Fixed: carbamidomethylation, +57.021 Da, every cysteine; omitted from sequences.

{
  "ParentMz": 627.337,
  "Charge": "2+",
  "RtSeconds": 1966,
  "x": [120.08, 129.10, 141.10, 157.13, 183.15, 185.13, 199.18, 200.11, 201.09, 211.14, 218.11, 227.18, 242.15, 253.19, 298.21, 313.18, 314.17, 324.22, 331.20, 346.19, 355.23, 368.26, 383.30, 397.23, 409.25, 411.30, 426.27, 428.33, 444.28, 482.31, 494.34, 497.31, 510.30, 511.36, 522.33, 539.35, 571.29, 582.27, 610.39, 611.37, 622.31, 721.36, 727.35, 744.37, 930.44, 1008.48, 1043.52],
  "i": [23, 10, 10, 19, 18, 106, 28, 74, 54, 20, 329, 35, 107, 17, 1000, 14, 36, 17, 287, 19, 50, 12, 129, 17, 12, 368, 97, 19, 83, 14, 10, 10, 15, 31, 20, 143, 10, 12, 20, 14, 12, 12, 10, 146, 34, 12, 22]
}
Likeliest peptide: LPLWPSANEAR
Estimated confidence: 90%
Mods: none | Chemical formula: C57H88N16O16 | Species: Cucumis melo | Stretches of unproven order: L1-P2, P5-R11
Interpreted peaks: 744.37: y7 | 930.44: y8 | 1043.52: y9 | 211.14: b2 | 324.22: b3 | 510.30: b4 | 727.35: y7-17 | 183.15: a2 | 482.31: a4

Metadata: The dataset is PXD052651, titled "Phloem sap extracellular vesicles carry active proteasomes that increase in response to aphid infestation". Species of origin: Cucumis melo var. momordica. Proteolysis: trypsin. The mass spectrometer used for acquisition was TripleTOF 5600.